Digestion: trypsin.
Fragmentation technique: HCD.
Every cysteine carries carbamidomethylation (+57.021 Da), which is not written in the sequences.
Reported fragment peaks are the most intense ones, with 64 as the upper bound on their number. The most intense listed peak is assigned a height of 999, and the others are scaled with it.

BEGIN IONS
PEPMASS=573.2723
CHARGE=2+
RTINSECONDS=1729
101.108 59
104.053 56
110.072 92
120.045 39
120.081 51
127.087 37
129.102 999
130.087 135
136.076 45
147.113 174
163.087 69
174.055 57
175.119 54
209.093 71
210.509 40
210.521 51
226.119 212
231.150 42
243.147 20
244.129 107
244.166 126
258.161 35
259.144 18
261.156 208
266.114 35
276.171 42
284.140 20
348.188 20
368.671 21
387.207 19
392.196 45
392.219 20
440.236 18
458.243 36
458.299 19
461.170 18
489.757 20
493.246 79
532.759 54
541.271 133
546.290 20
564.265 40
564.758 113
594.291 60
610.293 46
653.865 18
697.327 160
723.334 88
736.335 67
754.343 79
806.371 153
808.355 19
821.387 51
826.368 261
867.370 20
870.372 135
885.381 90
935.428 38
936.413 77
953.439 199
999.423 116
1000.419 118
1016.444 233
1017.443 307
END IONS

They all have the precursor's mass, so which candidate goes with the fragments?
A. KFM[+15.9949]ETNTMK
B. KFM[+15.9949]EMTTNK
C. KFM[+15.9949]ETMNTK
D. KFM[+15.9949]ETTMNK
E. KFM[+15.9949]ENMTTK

The answer is KFM[+15.9949]ETTMNK, option D.

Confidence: 99%
Peak annotations:
129.10  y1-H2O
1017.44  y8
261.16  y2
953.44  y8-CH4SO
147.11  y1
806.37  y7-CH4SO
870.37  y7
130.09  y1-NH3
541.27  prec-CH4SO++
1000.42  y8-NH3
999.42  b8
564.76  prec-NH3++
244.13  y2-NH3
885.38  b7
723.33  y6
754.34  b6
493.25  y4
736.34  b6-H2O
594.29  y5
101.11  a1
104.05  Imm-M
821.39  b7-CH4SO
120.08  Imm-F
392.20  y3
276.17  b2
564.27  prec-H2O++
935.43  b8-CH4SO
258.16  b2-H2O
368.67  b6-H2O++
243.15  y2-H2O
867.37  b7-H2O
259.14  b2-NH3